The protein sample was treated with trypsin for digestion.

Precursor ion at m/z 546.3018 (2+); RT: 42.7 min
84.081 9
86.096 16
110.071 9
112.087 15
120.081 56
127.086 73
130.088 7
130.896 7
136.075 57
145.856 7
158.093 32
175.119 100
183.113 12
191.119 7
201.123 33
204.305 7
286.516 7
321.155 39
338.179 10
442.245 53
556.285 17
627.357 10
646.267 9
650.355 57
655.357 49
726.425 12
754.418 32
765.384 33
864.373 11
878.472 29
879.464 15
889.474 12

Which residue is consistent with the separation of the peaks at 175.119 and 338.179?
A gap of 163.060 fits tyrosine (Y), residue mass 163.063.

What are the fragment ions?
86.096 → imm. L/I
112.087 → imm. R-NH3
136.075 → imm. Y
158.093 → y1-NH3
175.119 → y1
321.155 → y2-NH3
338.179 → y2
442.245 → b3
556.285 → b4
627.357 → a5
650.355 → y5
655.357 → b5
726.425 → a6
754.418 → b6
765.384 → y6
878.472 → y7

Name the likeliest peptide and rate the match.
1. [Carbamidomethyl]-RLDNVVYR - 90%

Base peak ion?
The signal at m/z 175.119 corresponds to y1, namely the last residue (R), charge 1+.

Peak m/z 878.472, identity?
The peak at m/z 878.472 belongs to y7, i.e. the last 7 residues (LDNVVYR), charge 1+.

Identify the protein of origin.
Small ribosomal subunit protein uS4 (rpsD, P56011, Helicobacter pylori), residues 99 to 106.

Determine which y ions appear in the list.
y1, y2, y5, y6 and y7.